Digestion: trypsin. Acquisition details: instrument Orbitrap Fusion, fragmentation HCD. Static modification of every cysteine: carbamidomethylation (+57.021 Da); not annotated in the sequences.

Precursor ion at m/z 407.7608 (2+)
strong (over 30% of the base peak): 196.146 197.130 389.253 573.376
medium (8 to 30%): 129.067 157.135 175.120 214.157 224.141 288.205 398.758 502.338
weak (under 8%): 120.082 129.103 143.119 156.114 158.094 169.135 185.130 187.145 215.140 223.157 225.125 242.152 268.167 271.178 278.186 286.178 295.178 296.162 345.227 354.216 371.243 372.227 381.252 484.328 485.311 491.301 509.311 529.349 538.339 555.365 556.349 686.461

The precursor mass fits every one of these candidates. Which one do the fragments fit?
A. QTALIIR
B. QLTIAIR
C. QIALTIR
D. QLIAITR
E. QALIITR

C, namely QIALTIR. Count the b and y ions that match: 3 for A, 5 for B, 7 for C, 5 for D and 4 for E.

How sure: 0.99
Peaks accounted for: int. IA-CO 157.135, y1-NH3 158.094, y1 175.120, int. IA 185.130, int. LT-CO 187.145, int. LT-H2O 197.130, a2 214.157, int. LT 215.140, b2-H2O 224.141, b2-NH3 225.125, b2 242.152, int. ALT-H2O 268.167, y2-NH3 271.178, y5-H2O^2+ 278.186, int. ALT 286.178, y2 288.205, b3-H2O 295.178, b3-NH3 296.162, y3-H2O 371.243, y3-NH3 372.227, y3 389.253, p-H2O^2+ 398.758, y4-H2O 484.328, y4-NH3 485.311, y4 502.338, b5-H2O 509.311, y5-H2O 555.365, y5-NH3 556.349, y5 573.376, y6 686.461